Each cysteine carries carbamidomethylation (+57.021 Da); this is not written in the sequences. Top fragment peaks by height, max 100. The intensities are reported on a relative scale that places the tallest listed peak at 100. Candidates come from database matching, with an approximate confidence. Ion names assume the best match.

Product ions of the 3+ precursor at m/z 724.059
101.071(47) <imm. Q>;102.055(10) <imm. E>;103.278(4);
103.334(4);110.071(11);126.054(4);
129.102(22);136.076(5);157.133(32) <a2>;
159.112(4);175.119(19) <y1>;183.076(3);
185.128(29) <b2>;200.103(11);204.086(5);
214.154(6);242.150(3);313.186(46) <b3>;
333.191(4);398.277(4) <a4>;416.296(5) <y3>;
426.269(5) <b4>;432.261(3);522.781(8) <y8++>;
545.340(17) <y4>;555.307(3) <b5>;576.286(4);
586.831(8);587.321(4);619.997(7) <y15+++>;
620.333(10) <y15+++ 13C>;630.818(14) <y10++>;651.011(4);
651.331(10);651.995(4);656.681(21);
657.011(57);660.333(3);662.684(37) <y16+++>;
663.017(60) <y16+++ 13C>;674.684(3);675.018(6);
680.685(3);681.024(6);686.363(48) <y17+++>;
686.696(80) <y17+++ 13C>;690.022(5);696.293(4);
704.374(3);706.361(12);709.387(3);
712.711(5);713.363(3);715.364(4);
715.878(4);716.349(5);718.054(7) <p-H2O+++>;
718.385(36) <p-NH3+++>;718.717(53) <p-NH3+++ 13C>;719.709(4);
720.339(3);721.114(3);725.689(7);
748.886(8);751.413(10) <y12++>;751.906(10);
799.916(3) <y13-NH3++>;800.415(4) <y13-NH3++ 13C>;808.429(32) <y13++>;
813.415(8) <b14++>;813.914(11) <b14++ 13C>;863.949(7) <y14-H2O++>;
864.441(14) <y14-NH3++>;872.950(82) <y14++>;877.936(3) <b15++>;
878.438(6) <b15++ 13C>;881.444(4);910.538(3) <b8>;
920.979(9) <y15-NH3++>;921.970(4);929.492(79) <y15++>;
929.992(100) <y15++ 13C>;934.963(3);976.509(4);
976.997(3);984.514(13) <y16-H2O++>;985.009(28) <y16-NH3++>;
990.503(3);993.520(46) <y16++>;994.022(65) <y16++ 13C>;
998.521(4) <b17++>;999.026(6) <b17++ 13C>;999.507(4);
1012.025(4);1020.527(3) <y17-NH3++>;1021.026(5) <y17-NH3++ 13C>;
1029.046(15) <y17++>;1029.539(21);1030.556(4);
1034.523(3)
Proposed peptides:
  LAQIENKLSERNNDEKLR, very strong
Modified residues: none
Monoisotopic mass: 2169.1502 Da
Explained intensity: 76%
Cleavages seen: 11 of 17
Order not fixed by the main ion series: K7-L8, S9-E10, R11-D14, K16-L17

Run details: The sample: material: tempeh; extract: SDS lysate, S-Trap tryptic peptides. Cleavage enzyme: trypsin. Fragment spectra were generated by HCD and measured on Orbitrap Exploris 480.